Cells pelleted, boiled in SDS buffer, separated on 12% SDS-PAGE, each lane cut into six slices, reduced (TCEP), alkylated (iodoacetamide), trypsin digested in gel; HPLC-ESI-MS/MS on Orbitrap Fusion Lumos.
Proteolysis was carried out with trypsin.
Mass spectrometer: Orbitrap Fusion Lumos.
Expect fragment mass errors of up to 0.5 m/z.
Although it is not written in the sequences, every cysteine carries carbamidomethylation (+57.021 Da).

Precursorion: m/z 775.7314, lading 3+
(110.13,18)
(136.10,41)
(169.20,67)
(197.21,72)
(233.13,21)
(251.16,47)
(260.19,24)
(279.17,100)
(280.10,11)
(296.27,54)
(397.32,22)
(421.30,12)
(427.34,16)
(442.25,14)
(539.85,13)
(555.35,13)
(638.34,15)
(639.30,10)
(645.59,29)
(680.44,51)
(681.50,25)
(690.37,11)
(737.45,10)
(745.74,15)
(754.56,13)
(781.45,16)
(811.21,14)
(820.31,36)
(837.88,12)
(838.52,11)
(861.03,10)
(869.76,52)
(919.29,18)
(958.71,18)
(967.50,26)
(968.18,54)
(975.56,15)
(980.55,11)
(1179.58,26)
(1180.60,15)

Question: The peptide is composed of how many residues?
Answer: A total of 20 residues.

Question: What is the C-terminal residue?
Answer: Lysine [K].

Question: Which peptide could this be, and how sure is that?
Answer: YDIPVVMQTVGFGHTPWHIK, 99%

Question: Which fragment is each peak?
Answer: 110.13 imm H, 136.10 imm Y, 251.16 a2, 260.19 y2, 279.17 b2, 397.32 y3, 645.59 y17^3+, 680.44 y5, 681.50 y5 isotope, 690.37 y12^2+, 754.56 y13^2+, 781.45 y6, 820.31 y14^2+, 869.76 y15^2+, 919.29 y16^2+, 958.71 y17-18^2+, 967.50 y17^2+, 975.56 y8, 1179.58 y10, 1180.60 y10 isotope

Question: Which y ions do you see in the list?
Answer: y2, y3, y5, y6, y8, y10, y12, y13, y14, y15, y16 and y17.

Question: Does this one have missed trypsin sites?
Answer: No missed cleavages.

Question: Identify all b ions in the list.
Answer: b2.

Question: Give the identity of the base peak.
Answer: It is b2 at m/z 279.17: the first 2 residues (YD), charge 1+.